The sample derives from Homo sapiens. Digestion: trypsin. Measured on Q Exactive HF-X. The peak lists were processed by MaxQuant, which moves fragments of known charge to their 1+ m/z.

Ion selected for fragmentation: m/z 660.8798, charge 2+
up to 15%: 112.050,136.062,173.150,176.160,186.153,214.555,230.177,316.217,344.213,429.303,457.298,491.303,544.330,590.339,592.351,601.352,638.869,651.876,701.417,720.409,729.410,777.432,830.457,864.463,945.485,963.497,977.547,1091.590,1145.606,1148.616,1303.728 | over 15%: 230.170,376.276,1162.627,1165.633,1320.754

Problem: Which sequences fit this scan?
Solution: (tmt)-NLSGQTDK(tmt) (secure)

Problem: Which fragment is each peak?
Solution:
376.28,y1
491.30,y2
592.35,y3
720.41,y4
777.43,y5
864.46,y6
977.55,y7
344.21,b1
457.30,b2
544.33,b3
601.35,b4
729.41,b5
830.46,b6
945.49,b7
316.22,a1
429.30,a2
701.42,a5
651.88,parent-H2O++
1320.75,parent
230.17,tag ion

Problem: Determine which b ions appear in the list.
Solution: b1, b2, b3, b4, b5, b6 and b7.

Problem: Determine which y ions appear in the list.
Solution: y1, y2, y3, y4, y5, y6 and y7.